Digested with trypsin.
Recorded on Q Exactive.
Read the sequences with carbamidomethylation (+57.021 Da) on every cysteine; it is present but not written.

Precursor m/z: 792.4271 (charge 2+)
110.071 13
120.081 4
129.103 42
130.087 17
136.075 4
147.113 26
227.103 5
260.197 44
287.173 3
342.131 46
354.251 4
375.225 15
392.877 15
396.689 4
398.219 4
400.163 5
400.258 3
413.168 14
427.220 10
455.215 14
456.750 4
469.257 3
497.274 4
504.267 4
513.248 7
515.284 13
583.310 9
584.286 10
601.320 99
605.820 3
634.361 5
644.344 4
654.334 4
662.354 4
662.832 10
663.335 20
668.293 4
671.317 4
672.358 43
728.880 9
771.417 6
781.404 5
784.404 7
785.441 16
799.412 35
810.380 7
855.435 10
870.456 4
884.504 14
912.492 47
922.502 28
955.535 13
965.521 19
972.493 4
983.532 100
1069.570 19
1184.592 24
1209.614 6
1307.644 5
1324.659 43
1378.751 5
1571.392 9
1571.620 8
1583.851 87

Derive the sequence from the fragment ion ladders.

The neutral mass calculated from the precursor m/z 792.4271 and charge 2+ is 1582.840 Da.

y ladder from the C-terminus, baseline water + proton = 19.018:
y1 147.113: +128.095 = K
y2 260.197: +113.084 = L/I
y3 375.225: +115.028 = D
y4 504.267: +129.042 = E
y5 601.320: +97.053 = P
y6 672.358: +71.038 = A
y7 785.441: +113.083 = L/I
y8 922.502: +137.061 = H
y9 1069.570: +147.068 = F
y10 1184.592: +115.022 = D
Gap between the last y ion and the whole peptide (MH+): 399.25 = an unresolved gap

b series, N-terminal end first, starting from the mass of a proton (1.007):
b 287.173: +286.166 = an unresolved gap
b 400.258: +113.085 = L/I
b 515.284: +115.026 = D
b 662.354: +147.070 = F
b 799.412: +137.058 = H
b 912.492: +113.080 = L/I
b 983.532: +71.040 = A
b 1324.659: +341.127 = an unresolved gap
Gap from the last b ion to MH+ - H2O: 241.18 = perhaps K + L/I (order unknown)

Result: (286.166 Da)LDFHLAPEDLK, incomplete where a mass is shown. L = Leu or Ile.

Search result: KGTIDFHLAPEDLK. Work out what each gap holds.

Gap 286.166 -> KGT (286.164)
The peptide's calculated mass is 1582.836 Da.

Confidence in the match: 99%
Annotated peaks:
983.532	b9
601.320	y5
1583.851	precursor
912.492	b8
342.131	int(PED)
260.197	y2
672.358	y6
1324.659	b12
129.103	y1-H2O
799.412	b7
922.502	y8
147.113	y1
1184.592	y10
1069.570	y9
965.521	b9-H2O
130.087	y1-NH3
785.441	y7
375.225	y3
884.504	a8
413.168	int(APED)
455.215	int(PEDL)
110.071	H immonium
955.535	a9
515.284	b5
662.832	b12++
583.310	y5-H2O
513.248	int(IDFH)
771.417	a7
227.103	int(PE)
634.361	a6
781.404	b7-H2O
400.163	int(DFH)
662.354	b6
504.267	y4
497.274	b5-H2O
398.219	int(FHL)
120.081	F immonium
644.344	b6-H2O
456.750	b8++
400.258	b4
287.173	b3
469.257	int(FHLA)